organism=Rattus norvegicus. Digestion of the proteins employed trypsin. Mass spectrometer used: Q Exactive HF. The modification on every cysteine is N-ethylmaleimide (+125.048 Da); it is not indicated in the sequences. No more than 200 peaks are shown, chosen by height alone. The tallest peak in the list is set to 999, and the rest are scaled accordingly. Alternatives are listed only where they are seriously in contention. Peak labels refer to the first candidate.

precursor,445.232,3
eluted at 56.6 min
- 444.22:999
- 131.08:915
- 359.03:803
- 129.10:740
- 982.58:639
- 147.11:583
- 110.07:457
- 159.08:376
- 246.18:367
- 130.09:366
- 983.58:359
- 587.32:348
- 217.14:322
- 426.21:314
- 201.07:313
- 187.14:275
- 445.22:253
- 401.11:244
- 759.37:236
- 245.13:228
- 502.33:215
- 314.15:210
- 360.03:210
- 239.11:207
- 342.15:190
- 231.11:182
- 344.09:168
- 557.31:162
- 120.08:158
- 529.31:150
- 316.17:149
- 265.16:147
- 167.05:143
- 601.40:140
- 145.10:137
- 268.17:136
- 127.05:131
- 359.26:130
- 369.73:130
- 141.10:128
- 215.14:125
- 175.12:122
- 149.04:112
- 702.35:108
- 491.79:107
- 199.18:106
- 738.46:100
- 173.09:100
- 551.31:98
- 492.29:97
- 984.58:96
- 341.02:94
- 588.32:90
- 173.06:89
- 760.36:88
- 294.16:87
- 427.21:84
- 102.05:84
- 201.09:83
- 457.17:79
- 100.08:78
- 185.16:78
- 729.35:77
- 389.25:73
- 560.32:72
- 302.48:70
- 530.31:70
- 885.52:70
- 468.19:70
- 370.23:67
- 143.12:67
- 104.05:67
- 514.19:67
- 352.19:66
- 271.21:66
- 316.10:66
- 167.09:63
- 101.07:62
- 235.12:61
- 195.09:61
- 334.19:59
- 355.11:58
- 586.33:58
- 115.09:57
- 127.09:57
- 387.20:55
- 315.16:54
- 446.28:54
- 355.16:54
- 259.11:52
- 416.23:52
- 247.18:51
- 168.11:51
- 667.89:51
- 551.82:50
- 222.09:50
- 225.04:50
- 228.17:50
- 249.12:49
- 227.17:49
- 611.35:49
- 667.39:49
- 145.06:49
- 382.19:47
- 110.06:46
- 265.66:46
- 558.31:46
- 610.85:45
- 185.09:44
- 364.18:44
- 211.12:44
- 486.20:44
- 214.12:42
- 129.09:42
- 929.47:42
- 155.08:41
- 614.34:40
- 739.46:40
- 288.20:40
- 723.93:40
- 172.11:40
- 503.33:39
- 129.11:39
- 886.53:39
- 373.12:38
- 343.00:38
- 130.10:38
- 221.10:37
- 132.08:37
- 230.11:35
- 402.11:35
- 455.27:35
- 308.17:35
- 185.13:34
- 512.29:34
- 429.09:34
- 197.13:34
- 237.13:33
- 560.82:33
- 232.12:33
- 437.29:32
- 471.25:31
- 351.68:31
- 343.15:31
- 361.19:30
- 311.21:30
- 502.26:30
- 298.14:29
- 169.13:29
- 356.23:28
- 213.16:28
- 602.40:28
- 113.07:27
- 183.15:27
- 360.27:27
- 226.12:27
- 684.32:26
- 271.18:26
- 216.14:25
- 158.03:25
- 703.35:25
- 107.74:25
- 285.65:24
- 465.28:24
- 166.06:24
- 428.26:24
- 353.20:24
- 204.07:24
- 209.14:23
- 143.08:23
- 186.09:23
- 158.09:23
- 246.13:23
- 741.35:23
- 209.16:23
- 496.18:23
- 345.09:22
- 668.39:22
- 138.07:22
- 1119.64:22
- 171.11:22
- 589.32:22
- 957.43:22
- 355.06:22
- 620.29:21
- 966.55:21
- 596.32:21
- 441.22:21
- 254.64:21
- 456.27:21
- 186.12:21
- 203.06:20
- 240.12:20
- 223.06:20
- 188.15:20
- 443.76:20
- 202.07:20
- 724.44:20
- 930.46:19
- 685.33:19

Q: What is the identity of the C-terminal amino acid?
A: Lysine, symbol K.

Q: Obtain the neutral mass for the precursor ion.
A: 1332.674 Da [(m/z − 1.00728) × 3].

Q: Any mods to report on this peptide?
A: No modifications to list.

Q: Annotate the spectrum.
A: y1 +K = 147.11 | y2 +V = 246.18 | y3 +L = 359.26 | y4 +C = 587.32 | y4++ = 294.16 | y5 +D = 702.35 | y5++ = 351.68 | y6 +G = 759.37 | y8 +GL = 929.47 | y9+++ +K = 353.20 | y1-H2O = 129.10 | y1-NH3 = 130.09 | y2-H2O = 228.17 | y4-NH3++ = 285.65 | y6-H2O = 741.35 | b2-H2O = 259.11 | b3-H2O = 387.20 | b5-H2O = 557.31 | b7-H2O = 729.35 | a1 = 102.05 | a2 = 249.12 | Imm-F = 120.08 | y1-H2O iso1 = 130.10 | y2 iso1 = 247.18 | y3 iso1 = 360.27 | b5-H2O iso1 = 558.31 | y4 iso1 = 588.32

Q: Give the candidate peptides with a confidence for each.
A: EFKGLGDCLVK
Conf.: 99%